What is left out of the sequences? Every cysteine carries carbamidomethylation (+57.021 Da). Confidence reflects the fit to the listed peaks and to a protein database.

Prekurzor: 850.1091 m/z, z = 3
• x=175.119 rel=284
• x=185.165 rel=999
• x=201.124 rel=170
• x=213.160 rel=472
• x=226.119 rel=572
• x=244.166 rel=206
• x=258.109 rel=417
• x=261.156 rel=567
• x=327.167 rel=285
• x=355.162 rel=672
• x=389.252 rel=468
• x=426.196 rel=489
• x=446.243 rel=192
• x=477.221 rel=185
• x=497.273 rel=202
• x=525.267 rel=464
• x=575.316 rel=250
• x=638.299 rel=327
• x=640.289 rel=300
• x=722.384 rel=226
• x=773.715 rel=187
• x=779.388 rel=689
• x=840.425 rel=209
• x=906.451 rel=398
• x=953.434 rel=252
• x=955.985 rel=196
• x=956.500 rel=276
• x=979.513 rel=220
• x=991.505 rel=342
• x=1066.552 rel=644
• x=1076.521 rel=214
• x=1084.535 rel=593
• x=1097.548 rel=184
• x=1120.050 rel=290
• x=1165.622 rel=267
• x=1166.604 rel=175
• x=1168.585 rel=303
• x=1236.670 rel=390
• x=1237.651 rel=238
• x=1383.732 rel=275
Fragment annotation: 261.16 = y2, 389.25 = y3, 575.32 = y5, 722.38 = y6, 979.51 = y8, 1066.55 = y9, 1165.62 = y10, 1236.67 = y11, 1383.73 = y12, 906.45 = y16^2, 955.99 = y17^2, 991.51 = y18^2, 1084.54 = y20^2, 1120.05 = y21^2, 1168.59 = y22^2, 779.39 = y22^3, 213.16 = b2, 525.27 = y9-17^2, 185.17 = a2, 226.12 = internal PAG, 258.11 = internal AGE, 355.16 = internal PAGE, 426.20 = internal PAGEA
Interpretation: VLPAGEAVDQNAFAVSKEFADKNK, 0.99
Modifications: none; Chemical formula: C113H178N30O37; Theoretical neutral mass: 2547.2969 Da; Explained intensity: 72%

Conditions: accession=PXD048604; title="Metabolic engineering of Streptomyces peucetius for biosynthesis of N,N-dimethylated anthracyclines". Taxon: Streptomyces peucetius subsp. caesius. Enzyme: trypsin. The peptide ions were fragmented by HCD; the mass spectrometer was Q Exactive HF.